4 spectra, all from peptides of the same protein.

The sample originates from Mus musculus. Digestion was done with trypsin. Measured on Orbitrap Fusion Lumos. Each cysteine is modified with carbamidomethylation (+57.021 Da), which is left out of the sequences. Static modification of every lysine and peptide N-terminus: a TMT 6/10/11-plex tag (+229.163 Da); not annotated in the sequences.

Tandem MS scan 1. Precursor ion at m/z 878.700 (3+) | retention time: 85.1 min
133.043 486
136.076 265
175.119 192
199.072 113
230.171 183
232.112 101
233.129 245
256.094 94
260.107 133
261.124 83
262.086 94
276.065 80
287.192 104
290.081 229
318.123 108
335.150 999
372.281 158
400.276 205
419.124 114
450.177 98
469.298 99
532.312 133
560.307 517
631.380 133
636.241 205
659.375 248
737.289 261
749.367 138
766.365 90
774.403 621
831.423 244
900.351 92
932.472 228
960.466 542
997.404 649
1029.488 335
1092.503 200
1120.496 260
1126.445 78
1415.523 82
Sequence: GLCVDGECVCEEPYTGEDCR (prob. 0.99)
Ions assigned:
* 133.043 = immonium C(cam)
* 136.076 = immonium Y
* 175.119 = y1
* 230.171 = tag ion
* 232.112 = CV-CO internal
* 233.129 = PY-CO internal
* 260.107 = CV internal
* 261.124 = PY internal
* 262.086 = EC-CO internal
* 276.065 = DC internal
* 287.192 = b1
* 290.081 = EC internal
* 318.123 = y2-NH3
* 335.150 = y2
* 372.281 = a2
* 400.276 = b2
* 419.124 = CEE internal
* 450.177 = y3
* 532.312 = a3
* 560.307 = b3
* 631.380 = a4
* 636.241 = y5
* 659.375 = b4
* 737.289 = y6
* 774.403 = b5
* 831.423 = b6
* 900.351 = y7
* 932.472 = a7
* 960.466 = b7
* 997.404 = y8
* 1092.503 = a8
* 1120.496 = b8
* 1126.445 = y9
* 1415.523 = y11

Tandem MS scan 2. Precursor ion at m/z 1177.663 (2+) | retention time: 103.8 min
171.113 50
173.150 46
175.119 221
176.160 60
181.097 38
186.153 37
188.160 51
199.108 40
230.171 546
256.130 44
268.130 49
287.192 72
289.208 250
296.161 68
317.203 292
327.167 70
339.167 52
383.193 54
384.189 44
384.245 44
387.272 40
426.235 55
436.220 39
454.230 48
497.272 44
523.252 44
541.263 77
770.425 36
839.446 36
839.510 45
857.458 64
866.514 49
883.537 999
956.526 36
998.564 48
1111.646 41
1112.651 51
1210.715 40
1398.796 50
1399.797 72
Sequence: SPPTSASVSTVIDGPTQILVR (prob. 0.99)
Ions assigned:
* 171.113 = PT-CO internal
* 175.119 = y1
* 181.097 = PT-H2O internal
* 199.108 = PT internal
* 230.171 = tag ion
* 256.130 = GPT internal
* 289.208 = a1
* 296.161 = PPT internal
* 317.203 = b1
* 327.167 = PTQ internal
* 383.193 = PPTS internal
* 384.189 = GPTQ internal
* 387.272 = y3
* 454.230 = PPTSA internal
* 541.263 = PPTSAS internal
* 770.425 = b6
* 839.446 = b7-H2O
* 857.458 = b7
* 866.514 = y8-NH3
* 883.537 = y8
* 956.526 = b8
* 998.564 = y9
* 1111.646 = y10
* 1112.651 = y10 isotope
* 1210.715 = y11
* 1398.796 = y13
* 1399.797 = y13 isotope

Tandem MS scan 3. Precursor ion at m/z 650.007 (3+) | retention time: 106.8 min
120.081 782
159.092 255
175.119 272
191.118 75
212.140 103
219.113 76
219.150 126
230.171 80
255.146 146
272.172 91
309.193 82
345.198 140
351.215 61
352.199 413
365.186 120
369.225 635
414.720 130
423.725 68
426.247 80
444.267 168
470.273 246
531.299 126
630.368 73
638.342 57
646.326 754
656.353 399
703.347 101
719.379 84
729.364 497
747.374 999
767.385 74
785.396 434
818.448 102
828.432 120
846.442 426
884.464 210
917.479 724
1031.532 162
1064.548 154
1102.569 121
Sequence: DVSDTVAFVEWTPPR (prob. 0.99)
Ions assigned:
* 120.081 = immonium F
* 159.092 = immonium W
* 175.119 = y1
* 191.118 = AF-CO internal
* 219.113 = AF internal
* 230.171 = tag ion
* 255.146 = y2-NH3
* 272.172 = y2
* 345.198 = b1
* 351.215 = y3-H2O
* 352.199 = y3-NH3
* 369.225 = y3
* 444.267 = b2
* 470.273 = y4
* 531.299 = b3
* 638.342 = y5-H2O
* 646.326 = b4
* 656.353 = y5
* 719.379 = a5
* 729.364 = b5-H2O
* 747.374 = b5
* 767.385 = y6-H2O
* 785.396 = y6
* 818.448 = a6
* 828.432 = b6-H2O
* 846.442 = b6
* 884.464 = y7
* 917.479 = b7
* 1031.532 = y8
* 1064.548 = b8
* 1102.569 = y9

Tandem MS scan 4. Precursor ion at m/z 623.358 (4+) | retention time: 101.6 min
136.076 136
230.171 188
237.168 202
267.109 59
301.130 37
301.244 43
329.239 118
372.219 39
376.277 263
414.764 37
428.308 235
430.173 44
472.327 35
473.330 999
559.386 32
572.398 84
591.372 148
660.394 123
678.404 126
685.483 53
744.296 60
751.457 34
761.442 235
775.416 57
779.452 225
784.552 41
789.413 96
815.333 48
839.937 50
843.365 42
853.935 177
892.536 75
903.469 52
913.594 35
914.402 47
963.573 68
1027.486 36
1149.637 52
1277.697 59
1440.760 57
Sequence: VVYSTLAGEQYHEVLVPK (prob. 0.99)
Ions assigned:
* 136.076 = immonium Y
* 230.171 = tag ion
* 237.168 = y2(2+)
* 267.109 = HE internal
* 301.130 = YH internal
* 301.244 = a1
* 329.239 = b1
* 376.277 = y1
* 428.308 = b2
* 430.173 = YHE internal
* 473.330 = y2
* 572.398 = y3
* 591.372 = b3
* 660.394 = b4-H2O
* 678.404 = b4
* 685.483 = y4
* 751.457 = a5
* 761.442 = b5-H2O
* 779.452 = b5
* 784.552 = y5
* 789.413 = b12(2+)
* 853.935 = b13(2+)
* 892.536 = b6
* 903.469 = b14(2+)
* 913.594 = y6
* 963.573 = b7
* 1149.637 = b9
* 1277.697 = b10
* 1440.760 = b11

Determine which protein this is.
Tenascin-R (Tnr, Q8BYI9).

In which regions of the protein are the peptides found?
GLCVDGECVCEEPYTGEDCR (243-262), SPPTSASVSTVIDGPTQILVR (493-513), DVSDTVAFVEWTPPR (514-528), VVYSTLAGEQYHEVLVPK (626-643).

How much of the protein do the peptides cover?
74 of 1358 amino acid residues (5%).